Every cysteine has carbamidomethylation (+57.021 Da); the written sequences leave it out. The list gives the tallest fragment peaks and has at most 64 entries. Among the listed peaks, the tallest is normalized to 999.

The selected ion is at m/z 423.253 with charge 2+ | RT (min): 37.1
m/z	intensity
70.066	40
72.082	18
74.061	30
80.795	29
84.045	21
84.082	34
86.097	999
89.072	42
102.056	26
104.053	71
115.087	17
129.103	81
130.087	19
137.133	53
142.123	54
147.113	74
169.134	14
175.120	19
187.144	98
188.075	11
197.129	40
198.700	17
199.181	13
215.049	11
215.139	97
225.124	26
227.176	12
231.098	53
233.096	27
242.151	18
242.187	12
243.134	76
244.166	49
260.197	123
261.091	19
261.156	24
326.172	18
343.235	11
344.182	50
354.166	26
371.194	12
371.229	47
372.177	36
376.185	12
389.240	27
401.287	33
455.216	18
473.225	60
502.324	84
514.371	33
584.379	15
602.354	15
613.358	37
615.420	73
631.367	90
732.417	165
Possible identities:
#1 ITELELK	low, 50%
#2 LTEIEIK	low, 50%
Mass alone cannot separate the I and L versions.
Matched peaks for the leading candidate: 86.097 imm L/I, 732.417 y6+, 260.197 y2+, 187.144 a2+, 215.139 b2+, 631.367 y5+, 502.324 y4+, 129.103 y1-H2O+, 243.134 EL internal, 147.113 y1+, 473.225 TELE internal, 231.098 TE internal, 344.182 b3+, 371.229 y3-H2O+, 197.129 b2-H2O+, 613.358 y5-H2O+, 372.177 ELE internal, 84.082 imm K-NH3, 74.061 imm T, 389.240 y3+, 225.124 EL-H2O internal, 102.056 imm E, 354.166 ELE-H2O internal, 84.045 imm E-H2O, 130.087 y1-NH3+, 326.172 b3-H2O+, 242.187 y2-H2O+

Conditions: Species: Schistosoma mansoni. Sample conditions: material: esophageal fragment; time: adult, 45 days after mouse infection. Proteolysis was carried out with trypsin.